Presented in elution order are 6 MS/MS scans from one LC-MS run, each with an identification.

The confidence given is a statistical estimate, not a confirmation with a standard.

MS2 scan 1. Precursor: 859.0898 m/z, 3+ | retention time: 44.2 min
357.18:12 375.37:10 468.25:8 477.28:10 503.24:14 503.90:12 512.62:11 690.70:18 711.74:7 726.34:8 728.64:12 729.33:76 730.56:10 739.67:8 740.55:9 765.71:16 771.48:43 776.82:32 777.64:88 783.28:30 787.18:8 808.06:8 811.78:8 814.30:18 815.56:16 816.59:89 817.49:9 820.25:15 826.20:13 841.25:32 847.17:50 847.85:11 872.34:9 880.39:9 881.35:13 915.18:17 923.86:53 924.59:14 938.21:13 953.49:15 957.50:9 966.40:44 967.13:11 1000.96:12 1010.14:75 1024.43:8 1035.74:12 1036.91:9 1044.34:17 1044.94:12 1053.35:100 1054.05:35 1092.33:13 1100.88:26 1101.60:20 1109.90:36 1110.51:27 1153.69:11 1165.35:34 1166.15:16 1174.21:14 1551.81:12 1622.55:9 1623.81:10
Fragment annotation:
375.37,y3
503.24,y4
729.33,y6
953.49,y8
477.28,y8++
1024.43,y9
1153.69,y10
690.70,y12++
881.35,y15++
938.21,y16++
966.40,y17++
1010.14,y18++
1053.35,y19++
1109.90,y20++
740.55,y20+++
1174.21,y21++
783.28,y21+++
826.20,y22+++
357.18,b3
814.30,b8
711.74,b13++
1551.81,b14
776.82,b14++
1622.55,b15
811.78,b15++
880.39,b16++
923.86,b17++
808.06,y14-H2O++
957.50,y17-H2O++
1000.96,y18-H2O++
816.59,y7 or y14++
Rank 1: VEQLSSGLEHDNLEAHSPEQPPR(+6)
Certainty: 0.99
Other possibilities: none

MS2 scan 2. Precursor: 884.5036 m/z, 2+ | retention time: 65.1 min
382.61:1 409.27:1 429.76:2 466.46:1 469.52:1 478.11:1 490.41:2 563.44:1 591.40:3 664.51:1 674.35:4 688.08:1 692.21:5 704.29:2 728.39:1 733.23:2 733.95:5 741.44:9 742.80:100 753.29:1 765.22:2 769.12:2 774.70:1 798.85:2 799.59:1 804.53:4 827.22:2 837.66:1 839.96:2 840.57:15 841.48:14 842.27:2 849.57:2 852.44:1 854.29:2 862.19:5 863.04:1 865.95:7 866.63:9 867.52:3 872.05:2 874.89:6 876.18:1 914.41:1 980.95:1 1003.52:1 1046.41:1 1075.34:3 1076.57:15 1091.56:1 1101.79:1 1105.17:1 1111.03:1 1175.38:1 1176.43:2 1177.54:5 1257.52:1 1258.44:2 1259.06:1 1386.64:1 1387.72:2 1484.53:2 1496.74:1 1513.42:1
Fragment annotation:
1076.57,y9
1177.54,y10
742.80,y13++
591.40,b6
704.29,y6-H2O
733.95,y13-H2O++
674.35,b7-H2O
Rank 1: LGLPPLTPEQQEALQK(+6)
Certainty: 0.99
Other possibilities: none

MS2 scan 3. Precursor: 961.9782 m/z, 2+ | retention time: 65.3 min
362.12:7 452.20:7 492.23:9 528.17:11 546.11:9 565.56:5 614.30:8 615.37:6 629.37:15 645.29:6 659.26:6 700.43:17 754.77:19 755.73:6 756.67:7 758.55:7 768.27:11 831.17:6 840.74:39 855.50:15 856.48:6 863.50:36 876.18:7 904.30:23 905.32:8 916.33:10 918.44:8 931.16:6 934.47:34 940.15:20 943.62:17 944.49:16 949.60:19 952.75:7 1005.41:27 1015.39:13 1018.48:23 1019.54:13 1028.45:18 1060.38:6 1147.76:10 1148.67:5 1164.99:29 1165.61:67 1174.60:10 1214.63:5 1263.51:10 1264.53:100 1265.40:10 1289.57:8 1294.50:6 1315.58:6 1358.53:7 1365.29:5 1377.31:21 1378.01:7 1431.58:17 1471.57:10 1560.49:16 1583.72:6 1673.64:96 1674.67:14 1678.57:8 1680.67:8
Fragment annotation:
492.23,y4
629.37,y5
700.43,y6
863.50,y7
934.47,y8
1005.41,y9
1165.61,y10
1264.53,y11
754.77,y13++
1680.67,y15
840.74,y15++
546.11,b5
659.26,b6
758.55,b7
918.44,b8
1060.38,b10
1294.50,b12
1431.58,b13
1560.49,b14
1673.64,b15
528.17,b5-H2O
1265.40,y11 13C
1674.67,b15 13C
Rank 1: IEGDMIVC(cam)AAYAHELPK(+6)
Certainty: 0.99
Other possibilities: none

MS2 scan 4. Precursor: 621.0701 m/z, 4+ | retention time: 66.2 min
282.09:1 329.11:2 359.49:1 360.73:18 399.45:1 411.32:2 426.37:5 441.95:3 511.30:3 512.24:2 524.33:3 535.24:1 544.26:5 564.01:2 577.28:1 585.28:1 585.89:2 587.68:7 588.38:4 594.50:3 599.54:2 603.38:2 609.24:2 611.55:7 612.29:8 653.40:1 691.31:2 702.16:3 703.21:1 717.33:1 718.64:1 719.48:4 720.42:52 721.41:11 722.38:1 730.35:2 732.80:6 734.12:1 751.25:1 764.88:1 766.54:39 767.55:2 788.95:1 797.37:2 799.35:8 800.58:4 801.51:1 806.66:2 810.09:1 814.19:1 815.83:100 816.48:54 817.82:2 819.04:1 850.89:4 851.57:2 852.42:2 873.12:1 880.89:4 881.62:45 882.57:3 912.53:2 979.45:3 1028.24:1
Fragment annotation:
524.33,y4
720.42,y6
360.73,y6++
851.57,y7
426.37,y7++
766.54,b12++
815.83,b13++
881.62,b14++
979.45,b16++
721.41,y6 13C
Rank 1: VWAHYEER(+6)PVEEVMPVLEEK(+6)
Certainty: 0.99
Other possibilities: none

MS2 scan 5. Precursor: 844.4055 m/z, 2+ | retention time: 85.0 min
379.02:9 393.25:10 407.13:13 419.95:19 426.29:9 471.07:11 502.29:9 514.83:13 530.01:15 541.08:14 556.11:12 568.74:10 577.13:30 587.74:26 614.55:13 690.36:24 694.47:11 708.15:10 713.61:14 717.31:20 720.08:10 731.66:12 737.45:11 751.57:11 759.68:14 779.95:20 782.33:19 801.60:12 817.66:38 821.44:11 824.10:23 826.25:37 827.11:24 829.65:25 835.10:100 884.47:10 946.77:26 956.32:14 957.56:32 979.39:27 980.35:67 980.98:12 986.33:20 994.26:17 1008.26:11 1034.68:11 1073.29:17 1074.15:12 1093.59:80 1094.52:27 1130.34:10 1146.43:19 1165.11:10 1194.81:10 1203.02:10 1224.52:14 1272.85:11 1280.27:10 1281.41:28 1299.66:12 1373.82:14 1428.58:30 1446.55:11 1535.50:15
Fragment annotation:
502.29,y4
817.66,y7
980.35,y8
1093.59,y9
1224.52,y10
1281.41,y11
1428.58,y12
407.13,b4
708.15,b7
986.33,b9
1073.29,b10
1535.50,b14
577.13,b6-H2O
690.36,b7-H2O
1446.55,b13-H2O
379.02,a4
835.10,p-H2O++
1074.15,b10 13C
1094.52,y9 13C
Rank 1: TTGFGMIYDSLDYAK(+6)
Certainty: 0.99
Other possibilities: none

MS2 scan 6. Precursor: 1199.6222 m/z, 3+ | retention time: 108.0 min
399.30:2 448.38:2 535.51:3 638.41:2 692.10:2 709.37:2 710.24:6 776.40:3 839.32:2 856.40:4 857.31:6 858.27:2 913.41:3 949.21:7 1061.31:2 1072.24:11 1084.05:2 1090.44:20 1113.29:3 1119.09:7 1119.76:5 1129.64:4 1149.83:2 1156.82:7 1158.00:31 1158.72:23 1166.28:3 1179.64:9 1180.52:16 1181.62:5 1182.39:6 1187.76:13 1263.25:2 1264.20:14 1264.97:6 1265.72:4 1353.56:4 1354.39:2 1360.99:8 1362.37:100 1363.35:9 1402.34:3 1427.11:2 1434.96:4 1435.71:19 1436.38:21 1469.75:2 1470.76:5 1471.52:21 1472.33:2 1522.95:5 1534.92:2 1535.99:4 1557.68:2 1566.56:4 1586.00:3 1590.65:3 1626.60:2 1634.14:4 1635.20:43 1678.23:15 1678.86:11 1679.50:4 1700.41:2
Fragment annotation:
448.38,y4
535.51,y5
913.41,y8
949.21,y18++
1072.24,y20++
1129.64,y21++
1158.00,y22++
1264.20,y24++
1362.37,y26++
1435.71,y27++
1471.52,y28++
1535.99,y29++
1635.20,y31++
1090.44,y31+++
1678.23,y32++
710.24,b7-NH3
856.40,b8-H2O
857.31,b8-NH3
1402.34,b27-H2O++
1522.95,b29-H2O++
858.27,b8-NH3 13C
Rank 1: QLSPTEAFPVLVGDMDNSGSLNAQVIHQLSPGLR(+6)
Certainty: 0.90
Other possibilities: none

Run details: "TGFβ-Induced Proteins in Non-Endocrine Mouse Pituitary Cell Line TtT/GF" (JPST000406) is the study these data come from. The analysed material came from Mus musculus. The study asks which proteins are induced by TGFβ in the mouse pituitary cell line TtT/GF, which has folliculostellate and pericyte-like properties. SILAC was used: vehicle-treated cells in light medium were mixed with heavy-labelled cells treated with TGFβ or with the TGFβ receptor I inhibitor SB431542, in three experiments, with fractionated samples measured twice. Recorded for this sample: strain: TtT/GF; material: cultured cells; silac mix: vehicle (light) and SB431542 TGFβ receptor I inhibitor (heavy); fraction: fraction 4. Proteolysis: trypsin. These spectra were measured on LTQ Orbitrap. Low-resolution MS/MS; allow 0.5 m/z on fragment masses.